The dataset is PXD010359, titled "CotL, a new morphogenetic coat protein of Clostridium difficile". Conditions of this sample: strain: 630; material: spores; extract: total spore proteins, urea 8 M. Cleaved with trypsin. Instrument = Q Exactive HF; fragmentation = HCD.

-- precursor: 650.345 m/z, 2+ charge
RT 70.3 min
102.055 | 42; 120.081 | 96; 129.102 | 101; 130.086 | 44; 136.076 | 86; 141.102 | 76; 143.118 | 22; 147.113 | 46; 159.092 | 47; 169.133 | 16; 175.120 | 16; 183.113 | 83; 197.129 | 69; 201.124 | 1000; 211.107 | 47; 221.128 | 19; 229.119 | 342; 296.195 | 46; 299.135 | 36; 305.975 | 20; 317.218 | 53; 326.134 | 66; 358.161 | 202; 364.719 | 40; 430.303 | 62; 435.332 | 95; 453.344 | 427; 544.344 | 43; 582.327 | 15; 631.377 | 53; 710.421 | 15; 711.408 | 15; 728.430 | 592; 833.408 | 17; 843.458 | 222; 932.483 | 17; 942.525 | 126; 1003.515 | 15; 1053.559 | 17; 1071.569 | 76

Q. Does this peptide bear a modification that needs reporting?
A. None.

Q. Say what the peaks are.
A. 102.055 = imm E | 129.102 = y1-H2O | 130.086 = y1-NH3 | 147.113 = y1 | 201.124 = a2 | 211.107 = b2-H2O | 229.119 = b2 | 299.135 = PSN internal | 317.218 = y3 | 358.161 = b3 | 364.719 = y7^2 | 430.303 = y4 | 544.344 = y5 | 582.327 = PSNLGL internal | 631.377 = y6 | 710.421 = y7-H2O | 711.408 = y7-NH3 | 728.430 = y7 | 843.458 = y8 | 942.525 = y9 | 1053.559 = y10-H2O | 1071.569 = y10

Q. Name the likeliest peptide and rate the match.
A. DIEVDPSNLGLK
Confidence in the match: high